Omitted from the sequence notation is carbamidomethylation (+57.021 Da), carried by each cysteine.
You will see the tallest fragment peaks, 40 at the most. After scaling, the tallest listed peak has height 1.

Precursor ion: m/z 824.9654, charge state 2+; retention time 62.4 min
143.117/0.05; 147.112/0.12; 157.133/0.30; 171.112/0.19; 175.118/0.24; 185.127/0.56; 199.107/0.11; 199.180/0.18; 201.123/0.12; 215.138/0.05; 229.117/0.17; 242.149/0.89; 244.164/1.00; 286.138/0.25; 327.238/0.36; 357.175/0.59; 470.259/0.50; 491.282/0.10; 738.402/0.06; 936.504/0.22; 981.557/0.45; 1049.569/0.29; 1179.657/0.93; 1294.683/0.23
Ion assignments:
y1+: 147.112
y2+: 244.164
y9+: 981.557
y9++: 491.282
y11+: 1179.657
y12+: 1294.683
b2+: 185.127
b3+: 242.149
b5+: 470.259
a2+: 157.133
internal GL-CO: 143.117
internal GL: 171.112
internal PT: 199.107
internal LD-CO: 201.123
internal LD: 229.117
internal GLD: 286.138
internal AGLD: 357.175
Top hit: IAGLDPTPVDDVLVPK
Estimated confidence: very likely
Chemical formula: C75H125N17O24 | Calculated mass: 1647.9083 Da | Cleavages seen: 7 of 15 | Observed mass: 1647.916 Da | Order taken from the database: I1-A2, P6-T7, P8-V14

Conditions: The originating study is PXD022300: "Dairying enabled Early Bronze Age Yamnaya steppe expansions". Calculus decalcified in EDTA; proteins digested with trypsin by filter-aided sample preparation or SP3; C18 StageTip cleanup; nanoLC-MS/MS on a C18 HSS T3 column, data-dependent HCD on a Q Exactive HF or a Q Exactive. Sample conditions: organism: Homo sapiens; material: dental calculus (ancient). Proteolysis: trypsin. Data acquired on Q Exactive HF.